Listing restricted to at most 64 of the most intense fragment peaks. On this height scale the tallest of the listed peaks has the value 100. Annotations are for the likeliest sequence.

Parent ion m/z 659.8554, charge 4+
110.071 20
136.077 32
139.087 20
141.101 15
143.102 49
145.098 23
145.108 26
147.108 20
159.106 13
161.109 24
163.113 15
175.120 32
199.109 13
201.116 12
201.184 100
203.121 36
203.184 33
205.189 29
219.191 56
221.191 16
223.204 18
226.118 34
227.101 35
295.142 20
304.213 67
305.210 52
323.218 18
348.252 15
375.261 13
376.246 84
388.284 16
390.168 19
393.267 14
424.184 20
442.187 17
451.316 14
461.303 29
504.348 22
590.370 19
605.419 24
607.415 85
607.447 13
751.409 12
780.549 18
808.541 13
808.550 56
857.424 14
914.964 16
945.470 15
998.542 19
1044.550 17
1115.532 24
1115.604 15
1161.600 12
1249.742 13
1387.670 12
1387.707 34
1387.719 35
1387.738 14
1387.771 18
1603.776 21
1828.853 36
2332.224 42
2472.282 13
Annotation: 175.120 y1; 607.415 y2; 304.213 y2^2; 998.542 y5; 1161.600 y6; 1387.719 y8; 1603.776 y10; 914.964 y12^2; 376.246 b1; 808.550 b2; 1249.742 b6; 857.424 y11-18^2; 348.252 a1; 780.549 a2; 390.168 int(PEY); 136.077 Imm-Y; 305.210 intact tag
Match: (+304.21)-AK(+304.21)PQSEPEYFEDK(+304.21)R (99%)
PTMs: an iTRAQ 8-plex tag on the N-terminus, an iTRAQ 8-plex tag on K2 and an iTRAQ 8-plex tag on K13
Calculated mass: 2635.4374 Da
Mass error: -17.0 ppm
Matched intensity: 35%
Bonds covered: 8 of 13
Precursor neutral mass: 2635.392 Da
Stretches of unproven order: P3-Q4, S5-E6, P7-E8, F10-D12

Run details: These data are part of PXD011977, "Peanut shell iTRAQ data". Sample species: Arachis hypogaea. The sample: run type: fraction series; material: shell; extract: high-pH reversed-phase peptide fraction; itraq channels: mixed treatment conditions. The digestion used trypsin. The experiment used TripleTOF 5600 as its mass spectrometer.